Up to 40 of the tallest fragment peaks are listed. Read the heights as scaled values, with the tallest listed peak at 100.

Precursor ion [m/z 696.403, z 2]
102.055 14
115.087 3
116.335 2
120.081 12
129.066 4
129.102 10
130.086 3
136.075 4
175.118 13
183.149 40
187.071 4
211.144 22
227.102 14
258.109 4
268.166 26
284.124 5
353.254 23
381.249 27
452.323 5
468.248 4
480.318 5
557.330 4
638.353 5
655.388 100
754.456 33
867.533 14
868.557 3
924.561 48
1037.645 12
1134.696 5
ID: AGEPLGLVPAGLAAR, 0.99
Elemental formula: C62H106N18O18
Monoisotopic mass: 1390.7932 Da
Share of listed intensity explained: 85%
Bonds covered: 8 of 14
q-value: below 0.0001
Order not shown by the fragments: A1-G2, P9-A14
Labelled peaks:
102.055 14 E immonium
115.087 3 ?
116.335 2 ?
120.081 12 ?
129.066 4 b2
129.102 10 ?
130.086 3 ?
136.075 4 ?
175.118 13 y1
183.149 40 int. PL-CO
187.071 4 int. GE
211.144 22 int. PL
227.102 14 int. EP
258.109 4 b3
268.166 26 int. PLG
284.124 5 int. GEP
353.254 23 ?
381.249 27 int. PLGL
452.323 5 ?
468.248 4 b5
480.318 5 int. PLGLV
557.330 4 ?
638.353 5 b7
655.388 100 y7
754.456 33 y8
867.533 14 y9
868.557 3 ?
924.561 48 y10
1037.645 12 y11
1134.696 5 y12

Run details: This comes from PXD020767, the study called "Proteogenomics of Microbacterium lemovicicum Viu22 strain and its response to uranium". In terms of species, the sample is from Microbacterium sp. LEw-1055. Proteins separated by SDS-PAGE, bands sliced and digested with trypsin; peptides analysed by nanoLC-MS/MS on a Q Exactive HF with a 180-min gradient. Enzyme: trypsin. Tandem mass spectra were obtained on Q Exactive HF.